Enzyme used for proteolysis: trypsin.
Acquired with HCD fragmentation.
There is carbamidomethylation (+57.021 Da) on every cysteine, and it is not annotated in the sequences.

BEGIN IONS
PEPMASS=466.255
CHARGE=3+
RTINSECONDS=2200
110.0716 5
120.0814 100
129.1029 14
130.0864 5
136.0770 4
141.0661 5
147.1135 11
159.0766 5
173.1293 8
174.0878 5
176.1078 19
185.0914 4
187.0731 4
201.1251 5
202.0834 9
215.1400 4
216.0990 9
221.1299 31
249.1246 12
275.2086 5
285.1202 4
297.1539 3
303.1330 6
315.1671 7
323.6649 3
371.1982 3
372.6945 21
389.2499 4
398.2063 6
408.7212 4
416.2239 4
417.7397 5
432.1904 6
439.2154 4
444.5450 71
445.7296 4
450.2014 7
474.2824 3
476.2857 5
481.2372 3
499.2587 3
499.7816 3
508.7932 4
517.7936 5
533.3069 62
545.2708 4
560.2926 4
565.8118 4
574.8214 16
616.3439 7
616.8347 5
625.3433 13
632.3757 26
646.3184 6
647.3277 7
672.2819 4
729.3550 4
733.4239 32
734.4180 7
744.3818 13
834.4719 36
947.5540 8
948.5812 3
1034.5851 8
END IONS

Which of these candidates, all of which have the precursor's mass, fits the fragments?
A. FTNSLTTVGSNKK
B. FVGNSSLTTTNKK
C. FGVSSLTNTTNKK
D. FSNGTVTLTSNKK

A - FTNSLTTVGSNKK. Matched ions (b and y): 17 for A, 4 for B, 4 for C and 5 for D.

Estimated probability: 0.99
Fragment assignments: 120.0814 (imm. F), 533.3069 (y5), 834.4719 (y8), 733.4239 (y7), 221.1299 (a2), 632.3757 (y6), 574.8214 (y11(2+)), 129.1029 (y1-H2O), 625.3433 (y12(2+)), 249.1246 (b2), 147.1135 (y1), 202.0834 (NS internal), 216.0990 (TN internal), 1034.5851 (y10), 173.1293 (SL-CO internal), 947.5540 (y9), 616.3439 (y12-H2O(2+)), 450.2014 (b4), 315.1671 (NSL internal), 646.3184 (b6-H2O), 432.1904 (b4-H2O), 303.1330 (TNS internal), 616.8347 (y12-NH3(2+)), 417.7397 (y8(2+)), 517.7936 (y10(2+)), 130.0864 (y1-NH3), 275.2086 (y2), 201.1251 (SL internal), 174.0878 (NS-CO internal), 476.2857 (y4), 215.1400 (LT internal), 508.7932 (y10-H2O(2+)), 545.2708 (b5-H2O), 565.8118 (y11-H2O(2+)), 285.1202 (TNS-H2O internal), 389.2499 (y3), 474.2824 (y9(2+))